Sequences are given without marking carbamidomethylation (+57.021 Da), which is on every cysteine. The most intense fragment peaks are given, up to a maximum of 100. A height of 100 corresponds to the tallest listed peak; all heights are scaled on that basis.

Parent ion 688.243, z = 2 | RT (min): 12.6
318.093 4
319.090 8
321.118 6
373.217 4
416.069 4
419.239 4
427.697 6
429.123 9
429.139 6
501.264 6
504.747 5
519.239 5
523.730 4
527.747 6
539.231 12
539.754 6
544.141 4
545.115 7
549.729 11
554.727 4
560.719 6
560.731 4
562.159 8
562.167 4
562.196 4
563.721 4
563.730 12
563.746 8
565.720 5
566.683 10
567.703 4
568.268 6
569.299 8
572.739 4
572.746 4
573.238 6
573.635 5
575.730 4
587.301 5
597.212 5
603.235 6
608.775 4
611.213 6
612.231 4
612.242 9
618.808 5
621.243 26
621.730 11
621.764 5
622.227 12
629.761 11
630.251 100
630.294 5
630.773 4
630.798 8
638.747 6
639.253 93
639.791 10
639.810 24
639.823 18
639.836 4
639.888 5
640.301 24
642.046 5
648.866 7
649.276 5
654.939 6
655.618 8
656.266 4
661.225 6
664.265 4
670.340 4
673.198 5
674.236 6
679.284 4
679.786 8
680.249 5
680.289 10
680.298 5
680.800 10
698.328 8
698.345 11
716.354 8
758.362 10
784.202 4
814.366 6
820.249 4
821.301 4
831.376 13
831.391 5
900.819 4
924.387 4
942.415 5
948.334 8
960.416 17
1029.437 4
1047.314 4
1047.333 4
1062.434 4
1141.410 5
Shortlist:
- ESLKEEDES[+79.9663]DD 99%
Mods: phosphorylation on S9
Molecular formula: C50H79N12O31P
Intensity explained: 26%
Backbone bonds with an ion: 5 of 10
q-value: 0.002
Protein match: Proteasome subunit alpha type-3 (PSMA3, P25788)
Order not fixed by the main ion series: E1-E5, S9-D10
Ions assigned: 416.069 = y(3)+ +S[+79.9663]DD, 545.115 = y(4)+ +E, 587.301 = b(5)+, 716.354 = b(6)+ +E, 831.376 = b(7)+ +D, 960.416 = b(8)+ +E, 621.730 = b(10)++ +S[+79.9663]D, 318.093 = y(3)-H3PO4+, 562.159 = y(5)-H3PO4+, 820.249 = y(7)-H3PO4+, 948.334 = y(8)-H3PO4+, 1141.410 = y(9)-H2O+, 569.299 = b(5)-H2O+, 698.328 = b(6)-H2O+, 942.415 = b(8)-H2O+, 1029.437 = b(9)-H3PO4+, 572.739 = b(10)-H3PO4++, 639.253 = prec-H3PO4++, 622.227 = b(10)++ iso1

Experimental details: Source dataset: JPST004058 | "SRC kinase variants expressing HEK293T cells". The sample was obtained from Homo sapiens. Sample details: strain: HEK293T; material: cell lysate; extract: TiO2 phosphopeptide enrichment. Digestion of the proteins employed trypsin.